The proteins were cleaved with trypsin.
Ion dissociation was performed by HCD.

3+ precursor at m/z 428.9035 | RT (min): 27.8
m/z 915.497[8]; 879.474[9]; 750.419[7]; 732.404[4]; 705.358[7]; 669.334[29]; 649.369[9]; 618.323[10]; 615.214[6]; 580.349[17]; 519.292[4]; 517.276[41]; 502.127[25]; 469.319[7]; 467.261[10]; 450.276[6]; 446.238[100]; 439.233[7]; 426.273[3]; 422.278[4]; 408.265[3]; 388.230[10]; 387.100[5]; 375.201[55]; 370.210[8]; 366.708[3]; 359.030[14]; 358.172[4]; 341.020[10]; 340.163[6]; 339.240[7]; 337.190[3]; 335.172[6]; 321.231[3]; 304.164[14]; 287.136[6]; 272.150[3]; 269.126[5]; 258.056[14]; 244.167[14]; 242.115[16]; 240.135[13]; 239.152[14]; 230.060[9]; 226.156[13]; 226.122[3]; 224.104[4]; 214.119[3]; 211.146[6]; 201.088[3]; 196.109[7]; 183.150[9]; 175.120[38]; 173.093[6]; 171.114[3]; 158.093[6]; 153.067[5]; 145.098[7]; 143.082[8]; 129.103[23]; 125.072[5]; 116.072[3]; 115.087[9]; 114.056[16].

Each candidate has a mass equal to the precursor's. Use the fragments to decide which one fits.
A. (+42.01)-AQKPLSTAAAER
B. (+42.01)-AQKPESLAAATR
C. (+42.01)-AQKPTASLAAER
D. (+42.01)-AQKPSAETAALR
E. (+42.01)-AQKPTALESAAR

Best fit: A
b and y ion matches: 13 for A, 6 for B, 9 for C, 6 for D and 6 for E.

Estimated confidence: 99%
What each peak is: 114.056 [b1], 115.087 [int(AA-28)], 143.082 [int(AA)], 145.098 [int(TA-28)], 158.093 [y1-17], 173.093 [int(TA)], 175.120 [y1], 183.150 [int(PL-28)], 201.088 [int(AE)], 211.146 [int(PL)], 214.119 [a2], 224.104 [b2-18], 226.156 [int(KP)], 242.115 [b2], 287.136 [y2-17], 304.164 [y2], 339.240 [int(KPL)], 358.172 [y3-17], 370.210 [b3], 375.201 [y3], 426.273 [int(KPLS)], 446.238 [y4], 467.261 [b4], 517.276 [y5], 580.349 [b5], 618.323 [y6], 649.369 [b6-18], 705.358 [y7], 750.419 [b7-18], 915.497 [y9]